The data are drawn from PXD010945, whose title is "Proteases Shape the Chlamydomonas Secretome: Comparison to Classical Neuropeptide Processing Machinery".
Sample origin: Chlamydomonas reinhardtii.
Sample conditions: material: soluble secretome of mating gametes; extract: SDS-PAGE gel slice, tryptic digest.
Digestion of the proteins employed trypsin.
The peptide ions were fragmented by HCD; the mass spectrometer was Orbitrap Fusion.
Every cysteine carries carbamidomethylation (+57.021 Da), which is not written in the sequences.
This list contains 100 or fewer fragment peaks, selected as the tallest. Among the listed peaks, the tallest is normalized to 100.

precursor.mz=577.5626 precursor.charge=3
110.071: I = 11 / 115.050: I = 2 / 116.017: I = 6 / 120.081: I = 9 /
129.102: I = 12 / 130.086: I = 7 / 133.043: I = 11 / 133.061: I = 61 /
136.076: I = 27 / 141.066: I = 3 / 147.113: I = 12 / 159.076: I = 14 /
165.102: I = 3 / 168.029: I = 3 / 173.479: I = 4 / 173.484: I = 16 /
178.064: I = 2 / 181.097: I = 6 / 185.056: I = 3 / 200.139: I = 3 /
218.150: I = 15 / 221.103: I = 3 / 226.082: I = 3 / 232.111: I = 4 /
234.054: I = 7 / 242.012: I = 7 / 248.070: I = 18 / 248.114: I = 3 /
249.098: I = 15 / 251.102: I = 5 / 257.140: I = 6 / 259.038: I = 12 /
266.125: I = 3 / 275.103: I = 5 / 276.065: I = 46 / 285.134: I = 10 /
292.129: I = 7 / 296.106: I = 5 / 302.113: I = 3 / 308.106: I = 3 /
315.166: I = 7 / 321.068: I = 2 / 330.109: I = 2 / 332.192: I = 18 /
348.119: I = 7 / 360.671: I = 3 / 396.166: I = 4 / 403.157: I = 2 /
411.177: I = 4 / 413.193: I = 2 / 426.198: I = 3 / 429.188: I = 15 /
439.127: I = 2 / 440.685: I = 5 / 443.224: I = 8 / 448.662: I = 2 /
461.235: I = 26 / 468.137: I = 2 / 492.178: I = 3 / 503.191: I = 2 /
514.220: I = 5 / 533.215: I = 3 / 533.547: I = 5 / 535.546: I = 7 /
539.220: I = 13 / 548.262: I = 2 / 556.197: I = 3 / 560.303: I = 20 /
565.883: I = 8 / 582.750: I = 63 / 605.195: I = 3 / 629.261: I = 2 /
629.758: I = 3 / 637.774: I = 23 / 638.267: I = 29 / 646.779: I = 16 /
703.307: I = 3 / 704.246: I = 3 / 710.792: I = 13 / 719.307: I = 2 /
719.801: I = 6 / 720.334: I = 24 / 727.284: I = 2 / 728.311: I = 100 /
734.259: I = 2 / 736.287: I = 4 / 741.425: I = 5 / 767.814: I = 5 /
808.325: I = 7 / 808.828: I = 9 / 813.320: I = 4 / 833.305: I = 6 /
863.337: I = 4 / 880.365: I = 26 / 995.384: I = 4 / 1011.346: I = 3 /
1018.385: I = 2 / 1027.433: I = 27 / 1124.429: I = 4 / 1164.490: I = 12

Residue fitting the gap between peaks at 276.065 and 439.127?
The step is 163.062; tyrosine (Y) has residue mass 163.063 and matches it.

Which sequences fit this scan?
DCYQHFCCVENAK
Reliability: secure, 99%

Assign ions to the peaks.
110.07 (immonium H), 120.08 (immonium F), 129.10 (y1-H2O), 130.09 (y1-NH3), 133.04 (immonium C(cam)), 136.08 (immonium Y), 147.11 (y1), 200.14 (y2-H2O), 218.15 (y2), 248.07 (a2), 257.14 (internal-HF-CO), 266.13 (internal-QH), 276.07 (b2), 285.13 (internal-HF), 292.13 (internal-YQ), 308.11 (internal-FC), 315.17 (y3-NH3), 321.07 (internal-CC), 332.19 (y3), 360.67 (y6 2+), 413.19 (internal-QHF), 429.19 (internal-YQH), 439.13 (b3), 440.69 (y7 2+), 443.22 (y4-H2O), 461.24 (y4), 468.14 (internal-FCC), 503.19 (internal-CVEN), 514.22 (y8 2+), 539.22 (y12 3+), 560.30 (y5), 582.75 (y9 2+), 605.20 (internal-HFCC), 637.77 (y10-H2O 2+), 638.27 (y10-NH3 2+), 646.78 (y10 2+), 703.31 (y6-NH3), 704.25 (b5), 719.31 (y11-H2O 2+), 719.80 (y11-NH3 2+), 720.33 (y6), 728.31 (y11 2+), 808.33 (y12 2+), 808.83 (y12 2+ isotope), 833.31 (b6-H2O), 863.34 (y7-NH3), 880.37 (y7), 1011.35 (b7), 1027.43 (y8), 1164.49 (y9)